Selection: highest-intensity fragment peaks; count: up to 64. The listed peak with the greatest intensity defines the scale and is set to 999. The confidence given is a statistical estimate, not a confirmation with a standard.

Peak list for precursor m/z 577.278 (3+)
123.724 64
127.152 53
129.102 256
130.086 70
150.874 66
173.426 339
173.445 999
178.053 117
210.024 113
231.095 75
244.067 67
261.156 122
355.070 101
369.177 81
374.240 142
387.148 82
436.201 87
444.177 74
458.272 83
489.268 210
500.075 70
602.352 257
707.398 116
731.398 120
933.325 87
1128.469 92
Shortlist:
1) [Gln->pyro-Glu]-QKKEEEDEELDLNK (90%)
Modified residues: cyclisation to pyroglutamate on the N-terminus | Formula: C72H116N18O31 | Matched intensity: 34% | Bonds covered: 5 of 13 | From protein: Wings apart-like protein homolog (Wapl, Q65Z40) | Position in protein: 1104-1117 | Precursor neutral mass: 1728.812 Da | Residues whose order the peaks leave open: Q1-E8, N13-K14
Labelled peaks:
261.156: y2
374.240: y3
489.268: y4
602.352: y5
731.398: y6
1128.469: b9
129.102: y1-18
130.086: y1-17
369.177: b6-18^2+

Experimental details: The biological material was derived from Mus musculus. The sample: material: testis lysate; treatment: SLX/SLXL1 antibody immunoprecipitation. Protease: trypsin. For these spectra the fragmentation method was HCD.